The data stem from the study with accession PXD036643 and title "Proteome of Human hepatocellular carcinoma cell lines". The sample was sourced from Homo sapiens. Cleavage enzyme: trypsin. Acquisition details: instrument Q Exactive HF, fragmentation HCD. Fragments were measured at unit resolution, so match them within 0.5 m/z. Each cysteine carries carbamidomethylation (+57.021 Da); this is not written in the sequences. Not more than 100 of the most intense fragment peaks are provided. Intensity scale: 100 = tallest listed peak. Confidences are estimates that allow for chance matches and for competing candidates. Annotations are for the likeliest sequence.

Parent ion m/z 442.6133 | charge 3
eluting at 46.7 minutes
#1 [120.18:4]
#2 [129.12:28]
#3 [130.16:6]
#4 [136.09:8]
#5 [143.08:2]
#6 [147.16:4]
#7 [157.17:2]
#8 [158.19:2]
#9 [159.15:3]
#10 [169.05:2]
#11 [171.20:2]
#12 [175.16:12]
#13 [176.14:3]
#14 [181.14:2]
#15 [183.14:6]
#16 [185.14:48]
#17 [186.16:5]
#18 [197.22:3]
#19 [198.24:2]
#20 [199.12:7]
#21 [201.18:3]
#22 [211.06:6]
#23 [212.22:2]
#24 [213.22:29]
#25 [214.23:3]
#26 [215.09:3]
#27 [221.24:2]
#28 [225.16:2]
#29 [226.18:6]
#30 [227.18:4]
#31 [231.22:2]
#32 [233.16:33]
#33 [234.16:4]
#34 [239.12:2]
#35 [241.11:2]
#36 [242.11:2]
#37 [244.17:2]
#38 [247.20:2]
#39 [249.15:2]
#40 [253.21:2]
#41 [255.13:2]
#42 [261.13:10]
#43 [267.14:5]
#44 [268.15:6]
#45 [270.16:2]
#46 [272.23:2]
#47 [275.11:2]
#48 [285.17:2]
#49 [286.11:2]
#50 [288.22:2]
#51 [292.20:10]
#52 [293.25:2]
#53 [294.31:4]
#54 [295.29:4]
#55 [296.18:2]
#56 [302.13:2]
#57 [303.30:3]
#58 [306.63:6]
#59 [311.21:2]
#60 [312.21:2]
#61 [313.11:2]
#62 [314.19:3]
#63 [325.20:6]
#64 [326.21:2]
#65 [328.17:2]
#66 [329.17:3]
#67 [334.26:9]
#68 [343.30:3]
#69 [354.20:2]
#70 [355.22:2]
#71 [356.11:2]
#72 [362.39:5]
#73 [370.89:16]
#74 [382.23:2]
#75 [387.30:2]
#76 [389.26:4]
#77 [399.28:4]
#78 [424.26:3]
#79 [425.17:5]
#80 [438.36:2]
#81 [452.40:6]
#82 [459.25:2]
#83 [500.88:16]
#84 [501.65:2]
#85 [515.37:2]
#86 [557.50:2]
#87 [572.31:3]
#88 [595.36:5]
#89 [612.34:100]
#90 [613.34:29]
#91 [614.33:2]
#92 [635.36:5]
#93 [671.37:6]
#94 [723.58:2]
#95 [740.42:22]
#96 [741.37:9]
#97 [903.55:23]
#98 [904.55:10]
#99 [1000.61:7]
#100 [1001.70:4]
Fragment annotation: 136.09 imm. Y, 175.16 y1, 185.14 a2, 213.22 b2, 288.22 y2, 334.26 y8^3, 370.89 y6^2, 387.30 y3, 452.40 y7^2, 500.88 y8^2, 515.37 y4, 612.34 y5, 613.34 y5+i, 740.42 y6, 741.37 y6+i, 903.55 y7, 904.55 y7+i, 1000.61 y8, 1001.70 y8+i
Candidate: VLLPYKPQVIR
Estimated confidence: 0.99
Modifications: none | Formula: C64H108N16O14 | Precursor mass error: -3.8 ppm | Cleavages seen: 9 of 10 | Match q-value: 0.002 | Observed mass: 1324.818 Da | Termini: one end was not made by the enzyme